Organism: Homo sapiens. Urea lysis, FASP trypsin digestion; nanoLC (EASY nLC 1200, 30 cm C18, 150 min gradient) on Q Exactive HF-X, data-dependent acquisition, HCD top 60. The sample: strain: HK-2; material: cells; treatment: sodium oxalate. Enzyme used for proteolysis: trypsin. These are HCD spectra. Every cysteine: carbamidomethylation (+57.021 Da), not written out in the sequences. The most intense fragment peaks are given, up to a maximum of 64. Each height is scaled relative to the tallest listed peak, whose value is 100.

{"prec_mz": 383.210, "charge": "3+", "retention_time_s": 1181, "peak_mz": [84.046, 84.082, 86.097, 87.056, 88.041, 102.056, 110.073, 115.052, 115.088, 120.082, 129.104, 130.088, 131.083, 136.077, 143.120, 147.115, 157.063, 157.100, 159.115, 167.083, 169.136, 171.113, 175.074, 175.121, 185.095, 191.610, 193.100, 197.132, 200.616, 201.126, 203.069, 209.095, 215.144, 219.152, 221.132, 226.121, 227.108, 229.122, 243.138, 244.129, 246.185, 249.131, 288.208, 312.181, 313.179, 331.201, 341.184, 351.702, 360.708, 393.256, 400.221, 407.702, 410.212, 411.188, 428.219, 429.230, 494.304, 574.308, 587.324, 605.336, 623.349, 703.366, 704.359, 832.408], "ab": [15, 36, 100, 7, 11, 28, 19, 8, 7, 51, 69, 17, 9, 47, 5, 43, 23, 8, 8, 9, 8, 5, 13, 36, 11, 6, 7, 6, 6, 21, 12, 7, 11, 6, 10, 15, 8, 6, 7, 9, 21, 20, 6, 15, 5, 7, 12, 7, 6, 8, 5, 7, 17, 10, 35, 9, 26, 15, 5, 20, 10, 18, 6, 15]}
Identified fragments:
ion	m/z
y1	147.115
y2	246.185
y3	393.256
y3++	197.132
y4	494.304
y5	623.349
y5++	312.181
y6++	360.708
b2	244.129
b3	341.184
b4	428.219
y1-H2O	129.104
y1-NH3	130.088
y5-H2O	605.336
y6-H2O++	351.702
b2-H2O	226.121
b2-NH3	227.108
b4-H2O	410.212
b4-NH3	411.188
a1	88.041
p++	574.308
Imm-E-H2O	84.046
Imm-K-NH3	84.082
Imm-E	102.056
Imm-F	120.082
Likeliest peptide: DKPSPETFVK (99%)
Mods: none | Explained intensity: 50% | Bonds covered: 8 of 9 | Taxon: Homo sapiens | Cleavage: one end was not made by the enzyme | Order taken from the database: D1-K2